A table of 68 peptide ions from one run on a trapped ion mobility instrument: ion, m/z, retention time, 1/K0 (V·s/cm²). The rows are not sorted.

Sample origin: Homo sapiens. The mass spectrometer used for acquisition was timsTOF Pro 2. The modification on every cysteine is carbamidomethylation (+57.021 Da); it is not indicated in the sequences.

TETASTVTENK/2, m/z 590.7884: 7.1 min, 1/K0 0.866
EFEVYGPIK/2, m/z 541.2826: 45.7 min, 1/K0 0.835
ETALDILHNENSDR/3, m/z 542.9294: 41.3 min, 1/K0 0.798
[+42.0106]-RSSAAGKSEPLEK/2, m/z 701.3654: 37.4 min, 1/K0 1.026
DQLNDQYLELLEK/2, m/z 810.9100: 66.9 min, 1/K0 1.029
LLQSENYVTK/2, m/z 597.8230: 25.5 min, 1/K0 0.897
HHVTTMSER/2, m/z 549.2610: 2.7 min, 1/K0 0.838
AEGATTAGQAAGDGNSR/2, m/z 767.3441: 6.8 min, 1/K0 0.917
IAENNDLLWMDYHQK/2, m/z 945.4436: 51.0 min, 1/K0 1.129
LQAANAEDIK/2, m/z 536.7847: 17.3 min, 1/K0 0.834
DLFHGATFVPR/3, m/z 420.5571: 52.1 min, 1/K0 0.699
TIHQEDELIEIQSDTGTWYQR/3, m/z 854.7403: 58.9 min, 1/K0 0.911
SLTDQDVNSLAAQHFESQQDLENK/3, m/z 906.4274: 49.5 min, 1/K0 0.941
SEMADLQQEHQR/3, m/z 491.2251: 13.0 min, 1/K0 0.778
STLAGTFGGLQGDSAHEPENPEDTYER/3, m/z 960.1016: 49.5 min, 1/K0 0.972
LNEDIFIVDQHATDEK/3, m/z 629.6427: 49.0 min, 1/K0 0.863
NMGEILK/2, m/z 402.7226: 23.9 min, 1/K0 0.778
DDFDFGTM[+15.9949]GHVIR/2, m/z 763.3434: 44.4 min, 1/K0 1.006
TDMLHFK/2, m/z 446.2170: 24.9 min, 1/K0 0.764
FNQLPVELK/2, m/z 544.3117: 47.0 min, 1/K0 0.874
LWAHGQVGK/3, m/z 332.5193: 21.1 min, 1/K0 0.699
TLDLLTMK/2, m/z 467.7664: 52.0 min, 1/K0 0.780
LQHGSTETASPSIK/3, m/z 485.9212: 10.4 min, 1/K0 0.765
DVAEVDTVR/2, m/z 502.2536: 22.8 min, 1/K0 0.800
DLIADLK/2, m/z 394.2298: 45.9 min, 1/K0 0.729
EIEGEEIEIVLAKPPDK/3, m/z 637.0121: 56.6 min, 1/K0 0.893
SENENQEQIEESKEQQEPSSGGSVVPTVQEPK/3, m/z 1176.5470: 36.5 min, 1/K0 1.028
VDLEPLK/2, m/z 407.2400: 33.6 min, 1/K0 0.762
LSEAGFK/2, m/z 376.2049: 14.2 min, 1/K0 0.679
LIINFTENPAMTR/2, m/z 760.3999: 59.5 min, 1/K0 0.983
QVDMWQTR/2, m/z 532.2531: 27.7 min, 1/K0 0.827
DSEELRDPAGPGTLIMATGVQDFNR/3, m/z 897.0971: 66.6 min, 1/K0 0.946
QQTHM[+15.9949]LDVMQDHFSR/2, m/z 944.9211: 29.4 min, 1/K0 1.062
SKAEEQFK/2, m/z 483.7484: 3.6 min, 1/K0 0.794
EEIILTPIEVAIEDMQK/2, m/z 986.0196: 98.3 min, 1/K0 1.124
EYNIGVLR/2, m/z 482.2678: 39.6 min, 1/K0 0.795
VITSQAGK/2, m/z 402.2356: 16.8 min, 1/K0 0.727
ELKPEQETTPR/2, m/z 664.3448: 10.5 min, 1/K0 0.923
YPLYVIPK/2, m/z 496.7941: 48.0 min, 1/K0 0.857
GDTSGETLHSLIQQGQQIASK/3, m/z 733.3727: 55.8 min, 1/K0 0.938
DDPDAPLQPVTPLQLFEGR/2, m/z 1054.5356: 86.2 min, 1/K0 1.133
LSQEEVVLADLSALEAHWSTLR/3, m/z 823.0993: 99.1 min, 1/K0 1.043
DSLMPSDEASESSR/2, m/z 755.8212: 28.2 min, 1/K0 0.961
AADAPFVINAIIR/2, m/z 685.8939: 68.7 min, 1/K0 0.939
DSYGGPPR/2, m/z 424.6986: 9.2 min, 1/K0 0.757
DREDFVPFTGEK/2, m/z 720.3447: 41.6 min, 1/K0 0.942
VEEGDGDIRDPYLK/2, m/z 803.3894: 33.0 min, 1/K0 0.996
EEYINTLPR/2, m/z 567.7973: 35.4 min, 1/K0 0.880
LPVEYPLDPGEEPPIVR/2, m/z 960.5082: 65.4 min, 1/K0 1.095
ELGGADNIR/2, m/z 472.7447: 15.9 min, 1/K0 0.792
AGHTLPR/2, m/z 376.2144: 3.7 min, 1/K0 0.774
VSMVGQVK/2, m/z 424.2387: 15.7 min, 1/K0 0.736
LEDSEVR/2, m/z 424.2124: 8.1 min, 1/K0 0.763
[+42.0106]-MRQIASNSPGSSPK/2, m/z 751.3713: 60.9 min, 1/K0 0.973
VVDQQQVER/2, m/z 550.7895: 8.9 min, 1/K0 0.816
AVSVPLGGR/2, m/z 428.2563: 25.6 min, 1/K0 0.748
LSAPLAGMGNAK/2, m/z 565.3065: 34.7 min, 1/K0 0.863
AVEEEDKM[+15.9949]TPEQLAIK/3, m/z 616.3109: 29.1 min, 1/K0 0.818
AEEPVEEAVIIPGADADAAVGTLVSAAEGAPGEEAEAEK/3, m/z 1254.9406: 92.1 min, 1/K0 1.095
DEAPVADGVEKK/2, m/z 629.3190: 11.7 min, 1/K0 0.890
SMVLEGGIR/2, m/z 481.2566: 32.5 min, 1/K0 0.790
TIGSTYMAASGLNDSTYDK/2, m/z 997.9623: 47.3 min, 1/K0 1.103
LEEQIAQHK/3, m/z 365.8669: 8.3 min, 1/K0 0.660
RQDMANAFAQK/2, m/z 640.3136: 15.0 min, 1/K0 0.894
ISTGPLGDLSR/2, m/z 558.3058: 25.9 min, 1/K0 0.848
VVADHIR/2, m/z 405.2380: 6.3 min, 1/K0 0.759
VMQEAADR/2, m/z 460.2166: 4.6 min, 1/K0 0.764
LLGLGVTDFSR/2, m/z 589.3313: 60.4 min, 1/K0 0.884